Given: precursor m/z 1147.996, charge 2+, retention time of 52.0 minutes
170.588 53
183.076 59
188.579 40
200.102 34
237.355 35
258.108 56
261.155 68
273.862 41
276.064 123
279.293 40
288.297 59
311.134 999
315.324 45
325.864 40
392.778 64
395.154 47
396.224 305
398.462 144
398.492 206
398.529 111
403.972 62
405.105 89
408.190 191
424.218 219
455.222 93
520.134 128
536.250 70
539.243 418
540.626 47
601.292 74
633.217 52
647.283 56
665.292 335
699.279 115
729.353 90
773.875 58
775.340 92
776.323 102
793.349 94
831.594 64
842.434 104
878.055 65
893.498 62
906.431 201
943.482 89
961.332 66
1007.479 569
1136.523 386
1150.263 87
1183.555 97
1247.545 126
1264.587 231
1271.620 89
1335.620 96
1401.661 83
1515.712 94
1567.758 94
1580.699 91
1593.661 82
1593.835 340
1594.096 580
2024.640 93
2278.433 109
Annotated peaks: 261.155 [y2]; 408.190 [y3]; 536.250 [y4]; 665.292 [y5]; 793.349 [y6]; 906.431 [y7]; 1007.479 [y8]; 1136.523 [y9]; 1264.587 [y10]; 1335.620 [y11]; 200.102 [b2]; 601.292 [y5-CH4SO]; 647.283 [y5-H2O]; 729.353 [y6-CH4SO]; 775.340 [y6-H2O]; 776.323 [y6-NH3]; 842.434 [y7-CH4SO]; 943.482 [y8-CH4SO]; 1247.545 [y10-NH3]; 1271.620 [y11-CH4SO]; 183.076 [b2-NH3]; 311.134 [b3-NH3]; 424.218 [b4-NH3]; 539.243 [b5-NH3]; 699.279 [b6-NH3]; 258.108 [internal-QE]; 276.064 [internal-DC[+57.0215]]; 405.105 [internal-C[+57.0215]DE]; 520.134 [internal-DC[+57.0215]DE]
Proposed peptides:
* QAQIDC[+57.0215]DEAQETLQEQM[+15.9949]NK (99%)
Mods: carbamidomethylation on C6 and oxidation on M17 | Intensity explained: 60% | Backbone bonds with an ion: 11 of 18 | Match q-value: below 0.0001 | Stretches of unproven order: Q1-A2, Q3-E8, N18-K19

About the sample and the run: Sample organism: Schistosoma mansoni. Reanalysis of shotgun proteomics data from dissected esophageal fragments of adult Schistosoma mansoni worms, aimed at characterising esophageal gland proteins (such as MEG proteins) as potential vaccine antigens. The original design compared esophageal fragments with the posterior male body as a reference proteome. Sample conditions: material: esophageal fragment of adult worm; time: adult, 45 days after mouse infection. Digestion of the proteins employed trypsin. For these measurements the instrument was Q Exactive HF.